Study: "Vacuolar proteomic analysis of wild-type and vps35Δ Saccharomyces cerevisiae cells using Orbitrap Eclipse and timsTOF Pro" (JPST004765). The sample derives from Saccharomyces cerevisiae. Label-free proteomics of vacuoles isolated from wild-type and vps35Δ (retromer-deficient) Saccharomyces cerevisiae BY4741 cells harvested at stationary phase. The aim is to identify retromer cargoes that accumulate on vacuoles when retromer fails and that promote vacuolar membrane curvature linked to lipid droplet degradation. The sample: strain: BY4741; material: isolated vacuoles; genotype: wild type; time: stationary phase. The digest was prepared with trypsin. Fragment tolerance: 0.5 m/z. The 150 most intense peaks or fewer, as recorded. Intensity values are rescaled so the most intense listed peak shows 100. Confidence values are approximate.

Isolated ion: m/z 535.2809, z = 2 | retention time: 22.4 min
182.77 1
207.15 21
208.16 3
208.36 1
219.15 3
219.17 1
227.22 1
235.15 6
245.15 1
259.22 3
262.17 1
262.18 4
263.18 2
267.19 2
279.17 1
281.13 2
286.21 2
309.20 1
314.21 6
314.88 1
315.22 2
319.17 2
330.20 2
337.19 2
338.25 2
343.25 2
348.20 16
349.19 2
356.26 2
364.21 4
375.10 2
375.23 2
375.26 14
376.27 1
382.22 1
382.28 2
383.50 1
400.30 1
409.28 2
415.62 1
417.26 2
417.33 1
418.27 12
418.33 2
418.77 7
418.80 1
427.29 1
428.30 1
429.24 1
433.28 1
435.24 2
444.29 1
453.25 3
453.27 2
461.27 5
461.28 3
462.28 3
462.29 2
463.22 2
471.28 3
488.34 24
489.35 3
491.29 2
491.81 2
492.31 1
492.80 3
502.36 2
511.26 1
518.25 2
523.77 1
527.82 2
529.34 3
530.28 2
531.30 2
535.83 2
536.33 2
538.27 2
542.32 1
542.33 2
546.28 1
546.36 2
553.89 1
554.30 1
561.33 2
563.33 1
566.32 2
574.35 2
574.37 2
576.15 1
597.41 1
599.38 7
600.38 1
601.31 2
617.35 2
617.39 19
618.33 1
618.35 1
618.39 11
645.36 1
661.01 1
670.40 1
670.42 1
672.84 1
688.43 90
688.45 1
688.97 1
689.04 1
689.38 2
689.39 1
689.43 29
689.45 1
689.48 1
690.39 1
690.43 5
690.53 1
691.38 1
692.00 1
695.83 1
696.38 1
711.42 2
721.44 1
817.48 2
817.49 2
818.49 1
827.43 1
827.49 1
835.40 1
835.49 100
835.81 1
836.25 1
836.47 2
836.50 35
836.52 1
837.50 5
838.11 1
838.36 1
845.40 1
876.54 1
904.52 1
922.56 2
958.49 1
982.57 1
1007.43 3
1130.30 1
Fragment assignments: 262.18 = y2, 375.26 = y3, 488.34 = y4, 617.39 = y5, 688.43 = y6, 835.49 = y7, 418.27 = y7^2, 491.81 = y8^2, 235.15 = b2, 382.28 = b3, 453.25 = b4, 471.28 = y4-17, 599.38 = y5-18, 364.21 = b3-18, 207.15 = a2, 376.27 = y3 13C, 489.35 = y4 13C, 600.38 = y5-18 13C, 618.33 = y5 13C
Putative peptide: SFFAELLDK
Probability: 0.99
Modified residues: none; Precursor mass error: -1.8 ppm; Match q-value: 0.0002; Protein match: Vacuolar aminopeptidase 1 (APE1, P14904); Residues: 71-79; Residues the ladder does not order: D8-K9